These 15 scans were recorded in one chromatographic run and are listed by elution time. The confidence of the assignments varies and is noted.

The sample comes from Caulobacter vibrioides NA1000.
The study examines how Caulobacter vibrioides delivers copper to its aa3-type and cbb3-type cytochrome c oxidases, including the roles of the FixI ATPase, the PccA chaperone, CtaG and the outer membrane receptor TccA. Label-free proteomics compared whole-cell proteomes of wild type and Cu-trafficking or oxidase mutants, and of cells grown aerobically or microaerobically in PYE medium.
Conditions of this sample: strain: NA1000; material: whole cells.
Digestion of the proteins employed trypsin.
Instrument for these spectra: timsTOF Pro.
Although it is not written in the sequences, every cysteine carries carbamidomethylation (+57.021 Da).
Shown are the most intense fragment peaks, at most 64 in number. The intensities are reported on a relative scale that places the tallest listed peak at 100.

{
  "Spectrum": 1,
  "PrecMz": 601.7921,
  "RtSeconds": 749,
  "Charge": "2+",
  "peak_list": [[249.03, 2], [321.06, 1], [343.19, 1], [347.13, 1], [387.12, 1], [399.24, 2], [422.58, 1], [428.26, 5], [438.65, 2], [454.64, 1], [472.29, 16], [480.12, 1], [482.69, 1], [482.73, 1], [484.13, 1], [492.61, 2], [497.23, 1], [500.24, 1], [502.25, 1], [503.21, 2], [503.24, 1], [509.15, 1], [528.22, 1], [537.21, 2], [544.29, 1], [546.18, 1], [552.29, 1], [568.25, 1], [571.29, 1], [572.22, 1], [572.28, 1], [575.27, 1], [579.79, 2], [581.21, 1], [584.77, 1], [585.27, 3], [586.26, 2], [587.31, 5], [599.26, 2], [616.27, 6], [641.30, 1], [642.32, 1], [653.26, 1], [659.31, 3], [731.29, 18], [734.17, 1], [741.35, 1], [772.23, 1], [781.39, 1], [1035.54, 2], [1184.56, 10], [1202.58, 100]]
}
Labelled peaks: 472.29 y4, 587.31 y5 +D, 616.27 b5, 731.29 b6 +D, 1202.58 precursor
Matches:
1) QRTDDDPTVR, probability 0.60
2) other, probability 0.40

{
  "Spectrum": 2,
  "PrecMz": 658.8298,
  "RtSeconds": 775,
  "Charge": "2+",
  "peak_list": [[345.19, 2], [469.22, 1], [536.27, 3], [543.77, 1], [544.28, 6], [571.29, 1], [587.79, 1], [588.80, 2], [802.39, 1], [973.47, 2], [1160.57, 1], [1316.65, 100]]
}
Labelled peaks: 345.19 y6++, 544.28 y10++, 587.79 y11++ +S, 973.47 y9-NH3, 1316.65 precursor
Matches:
1) AASPATESEAARR, probability 0.90

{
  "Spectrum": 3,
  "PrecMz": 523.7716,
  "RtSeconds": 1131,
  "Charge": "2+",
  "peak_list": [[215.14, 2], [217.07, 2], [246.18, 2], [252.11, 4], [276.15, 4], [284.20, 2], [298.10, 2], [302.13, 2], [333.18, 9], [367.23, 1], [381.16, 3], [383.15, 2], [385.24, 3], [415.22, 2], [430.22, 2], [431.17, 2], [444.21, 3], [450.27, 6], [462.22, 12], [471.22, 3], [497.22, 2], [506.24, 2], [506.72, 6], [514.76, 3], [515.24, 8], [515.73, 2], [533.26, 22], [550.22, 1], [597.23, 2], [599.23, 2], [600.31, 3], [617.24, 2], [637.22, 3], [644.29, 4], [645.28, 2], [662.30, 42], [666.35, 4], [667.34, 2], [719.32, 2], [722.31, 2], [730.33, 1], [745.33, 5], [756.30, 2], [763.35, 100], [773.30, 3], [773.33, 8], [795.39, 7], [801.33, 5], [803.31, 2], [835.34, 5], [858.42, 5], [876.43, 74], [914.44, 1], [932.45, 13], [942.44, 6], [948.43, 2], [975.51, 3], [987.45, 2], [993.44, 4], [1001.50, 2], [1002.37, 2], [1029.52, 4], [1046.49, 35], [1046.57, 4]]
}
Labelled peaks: 276.15 y2 +EK, 333.18 y3 +G, 462.22 y4 +E, 533.26 y5 +A, 662.30 y6 +E, 763.35 y7 +T, 876.43 y8 +I, 975.51 y9 +V, 284.20 b3 +AVI, 385.24 b4 +T, 444.21 y4-H2O, 644.29 y6-H2O, 745.33 y7-H2O, 858.42 y8-H2O, 367.23 b4-H2O, 514.76 precursor-H2O++, 215.14 internal-IT, 302.13 internal-TEA, 415.22 internal-ITEA, 431.17 internal-TEAE
Matches:
1) AVITEAEGEK, probability 0.99

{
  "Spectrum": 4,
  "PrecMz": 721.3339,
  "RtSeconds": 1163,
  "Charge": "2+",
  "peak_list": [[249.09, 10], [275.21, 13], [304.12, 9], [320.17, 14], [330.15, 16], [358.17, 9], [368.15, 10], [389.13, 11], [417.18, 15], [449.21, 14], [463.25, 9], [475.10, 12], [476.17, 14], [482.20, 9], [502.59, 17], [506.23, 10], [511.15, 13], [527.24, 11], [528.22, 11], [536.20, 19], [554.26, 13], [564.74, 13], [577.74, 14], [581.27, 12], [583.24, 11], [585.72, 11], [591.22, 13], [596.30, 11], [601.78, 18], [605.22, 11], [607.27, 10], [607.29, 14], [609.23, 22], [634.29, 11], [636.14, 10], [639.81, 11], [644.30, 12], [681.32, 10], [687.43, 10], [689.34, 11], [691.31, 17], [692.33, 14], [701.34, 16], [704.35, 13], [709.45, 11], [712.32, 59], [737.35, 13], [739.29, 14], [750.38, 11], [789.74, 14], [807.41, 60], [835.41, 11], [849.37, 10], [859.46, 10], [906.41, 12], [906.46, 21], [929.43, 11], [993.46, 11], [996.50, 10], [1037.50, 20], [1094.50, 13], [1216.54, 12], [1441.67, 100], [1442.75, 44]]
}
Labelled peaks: 596.30 y5, 750.38 y7 +PG, 807.41 y8 +G, 993.46 y10 +DA, 1094.50 y11 +T, 249.09 b2 +M[Oxidation]T, 449.21 b4 +VT, 330.15 b3-H2O, 320.17 a3, 712.32 precursor-H2O++, 1441.67 precursor
Matches:
1) M[Oxidation]TVTDAGPGYANTK, probability 0.90

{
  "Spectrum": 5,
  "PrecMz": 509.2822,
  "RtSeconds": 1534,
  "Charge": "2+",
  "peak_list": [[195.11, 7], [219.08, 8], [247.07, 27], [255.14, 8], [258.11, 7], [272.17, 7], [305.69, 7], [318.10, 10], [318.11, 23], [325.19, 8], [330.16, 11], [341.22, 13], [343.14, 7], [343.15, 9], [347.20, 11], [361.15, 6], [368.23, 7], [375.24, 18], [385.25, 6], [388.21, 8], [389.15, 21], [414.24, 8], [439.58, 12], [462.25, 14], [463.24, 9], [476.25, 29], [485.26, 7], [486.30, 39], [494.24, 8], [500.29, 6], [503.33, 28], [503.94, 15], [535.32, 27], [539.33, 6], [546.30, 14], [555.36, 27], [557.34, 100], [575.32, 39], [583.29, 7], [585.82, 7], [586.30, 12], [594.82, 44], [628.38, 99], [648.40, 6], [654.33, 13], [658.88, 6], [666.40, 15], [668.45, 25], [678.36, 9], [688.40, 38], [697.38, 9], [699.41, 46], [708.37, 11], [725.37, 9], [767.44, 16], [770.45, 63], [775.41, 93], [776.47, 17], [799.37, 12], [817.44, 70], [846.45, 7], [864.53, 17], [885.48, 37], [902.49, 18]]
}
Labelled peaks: 347.20 y3 +TAR, 476.25 y4 +E, 575.32 y5 +V, 688.40 y6 +L, 817.44 y7 +E, 330.16 b3 +TVE
Matches:
1) TVELVETAR, probability 0.90
Another precursor seems to contribute: MDAAAATLPR (2+, m/z 508.76): 247.07 b2, 272.17 y2, 318.11 b3, 385.25 y3, 389.15 b4, 486.30 y4, 557.34 y5, 628.38 y6, 699.41 y7, 770.45 y8, 885.48 y9

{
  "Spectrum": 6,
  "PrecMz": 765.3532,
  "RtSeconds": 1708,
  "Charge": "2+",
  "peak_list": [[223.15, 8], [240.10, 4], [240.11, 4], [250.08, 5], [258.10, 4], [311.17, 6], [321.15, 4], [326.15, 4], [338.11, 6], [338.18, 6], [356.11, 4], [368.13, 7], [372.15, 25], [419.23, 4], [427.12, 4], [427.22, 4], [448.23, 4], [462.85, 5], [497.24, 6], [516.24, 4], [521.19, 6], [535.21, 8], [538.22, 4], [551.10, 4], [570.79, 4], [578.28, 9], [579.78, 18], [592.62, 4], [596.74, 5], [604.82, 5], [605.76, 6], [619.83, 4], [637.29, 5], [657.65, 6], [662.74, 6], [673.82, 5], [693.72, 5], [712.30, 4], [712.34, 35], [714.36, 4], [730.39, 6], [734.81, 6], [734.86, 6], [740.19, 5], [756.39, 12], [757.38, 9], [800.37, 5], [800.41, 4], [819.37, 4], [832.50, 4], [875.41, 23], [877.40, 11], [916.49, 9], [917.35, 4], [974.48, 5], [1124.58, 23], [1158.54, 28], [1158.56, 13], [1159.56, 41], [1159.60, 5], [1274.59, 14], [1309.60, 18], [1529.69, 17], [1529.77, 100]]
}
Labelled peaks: 338.18 y2 +YR, 712.34 y5 +PNY, 875.41 y6 +Y, 974.48 y7 +V, 1158.56 y9 +PS, 579.78 y9++, 637.29 y10++ +D, 372.15 b4, 321.15 y2-NH3, 570.79 y9-H2O++, 240.10 b3-NH3, 538.22 b6-H2O, 800.37 b8-H2O, 1529.69 precursor
Matches:
1) NAADPSVYPNYYR, probability 0.99

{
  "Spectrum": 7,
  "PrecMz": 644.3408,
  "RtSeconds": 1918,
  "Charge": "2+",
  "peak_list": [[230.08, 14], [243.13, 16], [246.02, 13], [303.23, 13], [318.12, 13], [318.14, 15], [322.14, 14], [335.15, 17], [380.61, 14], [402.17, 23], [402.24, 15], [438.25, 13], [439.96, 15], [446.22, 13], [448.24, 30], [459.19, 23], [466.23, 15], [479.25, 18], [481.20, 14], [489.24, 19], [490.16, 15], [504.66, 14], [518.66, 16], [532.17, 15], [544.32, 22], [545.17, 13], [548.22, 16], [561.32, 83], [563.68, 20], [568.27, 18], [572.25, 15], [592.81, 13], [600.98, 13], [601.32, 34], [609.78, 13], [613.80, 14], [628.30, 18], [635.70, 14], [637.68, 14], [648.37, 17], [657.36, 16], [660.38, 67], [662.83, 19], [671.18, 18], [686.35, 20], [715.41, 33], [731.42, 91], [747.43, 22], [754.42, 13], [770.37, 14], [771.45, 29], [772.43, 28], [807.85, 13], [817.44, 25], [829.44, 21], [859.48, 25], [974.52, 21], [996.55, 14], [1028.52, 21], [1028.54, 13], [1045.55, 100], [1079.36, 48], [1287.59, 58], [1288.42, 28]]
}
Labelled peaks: 335.15 y2 +CR, 448.24 y3 +I, 561.32 y4 +L, 660.38 y5 +V, 731.42 y6 +A, 859.48 y7 +Q, 974.52 y8 +D, 1045.55 y9 +A, 243.13 b2 +IE, 628.30 b6, 479.25 y8-NH3++, 1028.52 y9-NH3
Matches:
1) IEADQAVLICR, probability 0.99

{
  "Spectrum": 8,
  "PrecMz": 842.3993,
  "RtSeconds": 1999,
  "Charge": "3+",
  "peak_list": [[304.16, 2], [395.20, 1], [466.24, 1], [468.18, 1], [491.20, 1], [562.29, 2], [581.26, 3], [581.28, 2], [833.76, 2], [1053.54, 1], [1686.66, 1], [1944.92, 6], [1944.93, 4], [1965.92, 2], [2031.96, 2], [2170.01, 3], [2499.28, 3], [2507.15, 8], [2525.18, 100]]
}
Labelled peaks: 304.16 y2 +ER, 1944.93 y17, 2031.96 y18 +S, 581.26 b6, 1053.54 b10, 2525.18 precursor
Matches:
1) IGADHSPYVICELSGNHNGSLER, probability 0.60
2) other, probability 0.40

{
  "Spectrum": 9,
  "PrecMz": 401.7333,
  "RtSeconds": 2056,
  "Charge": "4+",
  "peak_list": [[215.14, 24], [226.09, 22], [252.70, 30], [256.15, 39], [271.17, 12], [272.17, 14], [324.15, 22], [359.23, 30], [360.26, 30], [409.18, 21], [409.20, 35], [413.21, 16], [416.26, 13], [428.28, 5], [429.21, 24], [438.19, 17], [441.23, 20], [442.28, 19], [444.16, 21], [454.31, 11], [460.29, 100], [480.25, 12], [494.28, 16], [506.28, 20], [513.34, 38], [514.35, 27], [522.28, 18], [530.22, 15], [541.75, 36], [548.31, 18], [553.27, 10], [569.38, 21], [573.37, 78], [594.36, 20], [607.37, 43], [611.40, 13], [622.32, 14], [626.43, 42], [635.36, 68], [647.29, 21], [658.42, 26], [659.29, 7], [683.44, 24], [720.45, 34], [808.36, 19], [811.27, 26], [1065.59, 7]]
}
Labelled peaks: 272.17 y2 +PR, 513.34 y4 +LK, 626.43 y5 +L, 683.44 y6 +G, 622.32 b5, 808.36 b7 +DA, 441.23 b4-H2O
Matches:
1) ALHHYDAIGLLKPR, probability 0.90

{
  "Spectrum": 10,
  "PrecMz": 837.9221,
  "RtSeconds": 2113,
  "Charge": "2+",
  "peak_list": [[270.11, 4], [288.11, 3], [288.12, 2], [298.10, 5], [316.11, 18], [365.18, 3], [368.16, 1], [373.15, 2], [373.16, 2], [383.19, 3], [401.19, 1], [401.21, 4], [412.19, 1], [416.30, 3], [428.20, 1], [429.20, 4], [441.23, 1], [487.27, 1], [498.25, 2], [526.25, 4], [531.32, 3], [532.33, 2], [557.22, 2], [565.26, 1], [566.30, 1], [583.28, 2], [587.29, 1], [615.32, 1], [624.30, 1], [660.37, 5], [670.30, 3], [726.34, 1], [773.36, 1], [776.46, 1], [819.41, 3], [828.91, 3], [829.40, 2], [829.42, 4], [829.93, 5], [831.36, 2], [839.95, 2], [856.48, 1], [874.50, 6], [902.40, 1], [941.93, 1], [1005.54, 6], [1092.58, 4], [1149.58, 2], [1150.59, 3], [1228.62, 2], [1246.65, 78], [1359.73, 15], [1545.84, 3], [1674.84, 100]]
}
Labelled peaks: 416.30 y3 +LKR, 531.32 y4 +D, 660.37 y5 +E, 874.50 y7 +TL, 1005.54 y8 +M, 1092.58 y9 +S, 1149.58 y10 +G, 1246.65 y11 +P, 1359.73 y12 +L, 316.11 b3 +EGE, 429.20 b4 +L, 526.25 b5 +P, 583.28 b6 +G, 670.30 b7 +S, 902.40 b9 +MT, 856.48 y7-H2O, 566.30 y10-H2O++, 1228.62 y11-H2O, 615.32 y11-NH3++, 298.10 b3-H2O, 565.26 b6-H2O, 288.12 a3, 498.25 a5, 828.91 precursor-H2O++, 829.42 precursor-NH3++, 1674.84 precursor, 373.15 internal-PGSM, 1150.59 y10 13C
Matches:
1) EGELPGSMTLEDLKR, probability 0.99

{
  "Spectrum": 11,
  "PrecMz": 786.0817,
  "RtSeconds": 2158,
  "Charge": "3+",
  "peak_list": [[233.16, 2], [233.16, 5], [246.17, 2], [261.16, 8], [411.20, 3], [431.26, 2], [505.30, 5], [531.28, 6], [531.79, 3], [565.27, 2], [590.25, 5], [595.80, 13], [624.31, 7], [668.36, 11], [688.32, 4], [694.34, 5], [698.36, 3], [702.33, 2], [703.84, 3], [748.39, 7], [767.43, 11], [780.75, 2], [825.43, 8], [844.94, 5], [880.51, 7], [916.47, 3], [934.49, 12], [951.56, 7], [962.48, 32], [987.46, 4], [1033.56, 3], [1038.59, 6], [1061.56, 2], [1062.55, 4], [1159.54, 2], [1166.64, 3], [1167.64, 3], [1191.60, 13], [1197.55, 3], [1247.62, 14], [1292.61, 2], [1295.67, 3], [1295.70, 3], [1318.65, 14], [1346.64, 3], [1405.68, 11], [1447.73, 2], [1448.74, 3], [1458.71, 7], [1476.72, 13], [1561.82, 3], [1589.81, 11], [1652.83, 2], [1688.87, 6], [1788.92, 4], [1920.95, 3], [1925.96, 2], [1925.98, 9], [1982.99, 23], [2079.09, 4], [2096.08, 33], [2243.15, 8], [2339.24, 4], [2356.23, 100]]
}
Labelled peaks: 505.30 y5, 668.36 y6 +Y, 767.43 y7 +V, 880.51 y8 +I, 951.56 y9 +A, 1038.59 y10 +S, 1166.64 y12 +GA, 1295.67 y13 +E, 1788.92 y18, 1925.98 y19 +H, 1982.99 y20 +G, 2096.08 y21 +I, 2243.15 y22 +F, 748.39 y22+++, 261.16 b2 +IF, 431.26 b4 +IG, 825.43 b8, 962.48 b9 +H, 1061.56 b10 +V, 531.28 b10++, 595.80 b11++ +E, 1247.62 b12 +G, 624.31 b12++, 1318.65 b13 +A, 1405.68 b14 +S, 1476.72 b15 +A, 1589.81 b16 +I, 1688.87 b17 +V, 844.94 b17++, 694.34 b14-H2O++, 1458.71 b15-H2O, 1920.95 b19-H2O, 233.16 a2, 934.49 a9, 1033.56 a10, 1448.74 a15, 2356.23 precursor, 1167.64 y12 13C
Matches:
1) IFIGHDAAHVEGASAIVYSTAVK, probability 0.99

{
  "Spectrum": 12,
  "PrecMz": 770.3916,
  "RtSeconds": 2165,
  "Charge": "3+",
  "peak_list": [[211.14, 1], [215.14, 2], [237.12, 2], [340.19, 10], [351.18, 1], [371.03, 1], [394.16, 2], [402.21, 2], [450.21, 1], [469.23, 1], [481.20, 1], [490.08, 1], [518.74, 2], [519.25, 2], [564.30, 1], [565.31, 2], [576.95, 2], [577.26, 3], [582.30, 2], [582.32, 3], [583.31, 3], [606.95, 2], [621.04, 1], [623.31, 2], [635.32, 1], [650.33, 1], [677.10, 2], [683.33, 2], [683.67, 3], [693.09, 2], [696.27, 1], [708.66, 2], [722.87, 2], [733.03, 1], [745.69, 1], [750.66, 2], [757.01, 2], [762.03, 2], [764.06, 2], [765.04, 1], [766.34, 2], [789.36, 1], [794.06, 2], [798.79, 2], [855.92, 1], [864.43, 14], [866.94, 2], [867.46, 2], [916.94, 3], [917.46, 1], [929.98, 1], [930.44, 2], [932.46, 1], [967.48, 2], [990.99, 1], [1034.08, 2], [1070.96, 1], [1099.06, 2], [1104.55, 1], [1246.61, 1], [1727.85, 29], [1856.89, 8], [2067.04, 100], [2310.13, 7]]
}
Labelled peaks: 577.26 y5, 402.21 y7++ +LL, 932.46 y8 +E, 722.87 y12++, 1727.85 y15 +PGE, 864.43 y15++, 1856.89 y16 +E, 2067.04 y18 +PL, 340.19 b3 +LEP, 582.32 b5 +LE, 866.94 b15++, 855.92 y15-NH3++, 564.30 b5-H2O, 215.14 a2, 211.14 internal-PL
Matches:
1) LEPLEPGEREQVELLEESGR, probability 0.90

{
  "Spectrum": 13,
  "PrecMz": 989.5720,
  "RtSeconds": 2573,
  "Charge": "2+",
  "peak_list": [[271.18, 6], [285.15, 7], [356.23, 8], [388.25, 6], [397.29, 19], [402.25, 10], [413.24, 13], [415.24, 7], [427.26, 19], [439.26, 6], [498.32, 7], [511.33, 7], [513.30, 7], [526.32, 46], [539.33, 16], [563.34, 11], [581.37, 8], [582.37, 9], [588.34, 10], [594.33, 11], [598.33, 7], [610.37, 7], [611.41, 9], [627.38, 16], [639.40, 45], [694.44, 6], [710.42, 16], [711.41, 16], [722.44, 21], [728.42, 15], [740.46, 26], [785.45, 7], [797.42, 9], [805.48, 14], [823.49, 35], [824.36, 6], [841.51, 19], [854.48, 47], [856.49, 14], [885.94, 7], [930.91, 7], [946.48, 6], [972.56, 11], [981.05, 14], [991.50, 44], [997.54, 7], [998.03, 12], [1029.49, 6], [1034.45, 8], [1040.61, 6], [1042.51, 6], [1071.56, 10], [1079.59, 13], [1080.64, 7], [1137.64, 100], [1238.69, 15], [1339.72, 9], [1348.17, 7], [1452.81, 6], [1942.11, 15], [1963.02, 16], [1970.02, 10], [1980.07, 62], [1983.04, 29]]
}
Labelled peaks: 402.25 y4, 854.48 y9, 1137.64 y12 +PSV, 1238.69 y13 +T, 1339.72 y14 +T, 1452.81 y15 +I, 397.29 b4, 526.32 b5 +E, 639.40 b6 +I, 740.46 b7 +T, 841.51 b8 +T, 722.44 b7-H2O, 823.49 b8-H2O, 611.41 a6, 981.05 precursor-NH3++, 413.24 internal-ITTP, 427.26 internal-AIIE
Matches:
1) VAIIEITTPSVPANGIGLGR, probability 0.90

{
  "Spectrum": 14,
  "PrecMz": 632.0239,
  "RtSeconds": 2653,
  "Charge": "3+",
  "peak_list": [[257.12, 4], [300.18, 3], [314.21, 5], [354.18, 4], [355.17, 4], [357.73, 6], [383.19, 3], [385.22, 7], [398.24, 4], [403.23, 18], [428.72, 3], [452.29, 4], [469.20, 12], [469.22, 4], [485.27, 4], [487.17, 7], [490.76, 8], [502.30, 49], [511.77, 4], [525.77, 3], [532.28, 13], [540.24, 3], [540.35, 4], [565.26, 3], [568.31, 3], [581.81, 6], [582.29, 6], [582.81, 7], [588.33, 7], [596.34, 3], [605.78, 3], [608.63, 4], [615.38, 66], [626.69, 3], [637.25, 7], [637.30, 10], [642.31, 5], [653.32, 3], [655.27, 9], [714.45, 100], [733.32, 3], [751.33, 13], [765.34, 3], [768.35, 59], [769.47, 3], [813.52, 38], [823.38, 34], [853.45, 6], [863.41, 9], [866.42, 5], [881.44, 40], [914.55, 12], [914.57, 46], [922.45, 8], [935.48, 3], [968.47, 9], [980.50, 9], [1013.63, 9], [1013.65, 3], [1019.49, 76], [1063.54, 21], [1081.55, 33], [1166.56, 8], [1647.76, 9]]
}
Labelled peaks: 403.23 y4, 502.30 y5 +V, 615.38 y6 +L, 714.45 y7 +V, 357.73 y7++, 813.52 y8 +V, 914.57 y9 +T, 1013.63 y10 +V, 582.29 b6, 653.32 b7 +A, 768.35 b8 +D, 881.44 b9 +L, 980.50 b10 +V, 1081.55 b11 +T, 485.27 y5-NH3, 565.26 b6-NH3, 751.33 b8-NH3, 1063.54 b11-H2O, 314.21 internal-LVT, 398.24 internal-LVQG, 469.20 internal-PAAND, 540.24 internal-PAANDA
Matches:
1) LPAANDADLVTVVLVQGAK, probability 0.99

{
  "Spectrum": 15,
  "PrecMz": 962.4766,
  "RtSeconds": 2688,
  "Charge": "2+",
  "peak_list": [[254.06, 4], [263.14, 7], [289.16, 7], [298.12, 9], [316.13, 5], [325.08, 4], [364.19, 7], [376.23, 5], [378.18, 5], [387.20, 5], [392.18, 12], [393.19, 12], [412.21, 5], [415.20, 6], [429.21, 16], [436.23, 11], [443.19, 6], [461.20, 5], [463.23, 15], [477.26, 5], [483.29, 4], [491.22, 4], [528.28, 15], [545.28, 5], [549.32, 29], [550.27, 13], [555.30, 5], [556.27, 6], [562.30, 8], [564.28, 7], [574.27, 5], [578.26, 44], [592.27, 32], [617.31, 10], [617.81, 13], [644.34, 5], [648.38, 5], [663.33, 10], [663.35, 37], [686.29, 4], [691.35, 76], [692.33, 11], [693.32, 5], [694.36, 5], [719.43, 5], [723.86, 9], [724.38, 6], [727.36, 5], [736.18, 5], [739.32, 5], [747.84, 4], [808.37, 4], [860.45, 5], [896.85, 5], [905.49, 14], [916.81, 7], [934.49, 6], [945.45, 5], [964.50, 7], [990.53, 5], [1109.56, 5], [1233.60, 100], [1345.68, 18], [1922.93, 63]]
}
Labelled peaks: 289.16 y2 +NR, 436.23 y3 +F, 549.32 y4 +L, 648.38 y5 +V, 719.43 y6 +A, 905.49 y8 +GE, 1233.60 y11 +PAC, 617.31 y11++, 263.14 b2 +YV, 392.18 b3 +E, 578.26 b4 +W, 691.35 b5 +L, 364.19 a3, 550.27 a4, 663.35 a5, 298.12 internal-EW-H2O, 316.13 internal-EW, 415.20 internal-VEW, 429.21 internal-EWL, 528.28 internal-VEWL, 617.81 y11++ 13C
Matches:
1) YVEWLPACGEAVLFNR, probability 0.99